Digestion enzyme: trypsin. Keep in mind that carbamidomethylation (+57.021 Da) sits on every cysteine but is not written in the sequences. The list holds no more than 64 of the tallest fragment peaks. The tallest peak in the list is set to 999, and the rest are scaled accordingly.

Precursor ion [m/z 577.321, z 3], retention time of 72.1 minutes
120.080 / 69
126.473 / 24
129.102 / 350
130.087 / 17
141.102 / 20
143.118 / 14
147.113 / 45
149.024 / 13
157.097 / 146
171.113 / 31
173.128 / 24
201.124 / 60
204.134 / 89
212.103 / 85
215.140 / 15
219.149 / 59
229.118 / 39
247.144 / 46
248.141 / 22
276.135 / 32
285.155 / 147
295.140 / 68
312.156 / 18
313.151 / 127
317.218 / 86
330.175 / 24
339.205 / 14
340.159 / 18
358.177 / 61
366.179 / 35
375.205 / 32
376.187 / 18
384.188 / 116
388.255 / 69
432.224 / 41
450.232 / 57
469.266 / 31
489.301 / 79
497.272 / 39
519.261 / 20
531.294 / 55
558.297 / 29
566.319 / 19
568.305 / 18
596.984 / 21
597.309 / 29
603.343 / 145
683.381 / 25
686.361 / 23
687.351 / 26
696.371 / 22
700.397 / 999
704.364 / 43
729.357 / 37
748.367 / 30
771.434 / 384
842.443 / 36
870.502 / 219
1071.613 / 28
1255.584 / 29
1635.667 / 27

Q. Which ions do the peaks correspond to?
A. 147.113 (y1 +K), 204.134 (y2 +G), 317.218 (y3 +L), 388.255 (y4 +A), 489.301 (y5 +T), 603.343 (y6 +N), 700.397 (y7 +P), 771.434 (y8 +A), 870.502 (y9 +V), 157.097 (b2 +GV), 285.155 (b3 +Q), 432.224 (b4 +F), 531.294 (b5 +V), 130.087 (y1-NH3), 729.357 (b7-H2O), 842.443 (b8-H2O), 129.102 (a2), 143.118 (internal VA-CO), 171.113 (internal VA), 173.128 (internal SL-CO), 201.124 (internal SL), 212.103 (internal PN), 219.149 (internal FV-CO), 229.118 (internal VE), 247.144 (internal FV), 248.141 (internal QF-CO), 276.135 (internal QF), 295.140 (internal PNT-H2O), 313.151 (internal PNT), 358.177 (internal FVE-H2O), 375.205 (internal VQF), 376.187 (internal FVE), 384.188 (internal APNT), 497.272 (internal PNTAL), 120.080 (Imm-F)

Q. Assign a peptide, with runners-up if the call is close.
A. GVQFVESLVAPNTALGK
Est. probability: 99%

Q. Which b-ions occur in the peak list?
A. b2, b3, b4 and b5.

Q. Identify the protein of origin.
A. Glucose-methanol-choline oxidoreductase N-terminal domain-containing protein (SMACR_03818, A0A8S8ZLY7), residues 506 to 522.

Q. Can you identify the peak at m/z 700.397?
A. The peak at m/z 700.397 is y7: the last 7 residues (PNTALGK), charge 1+.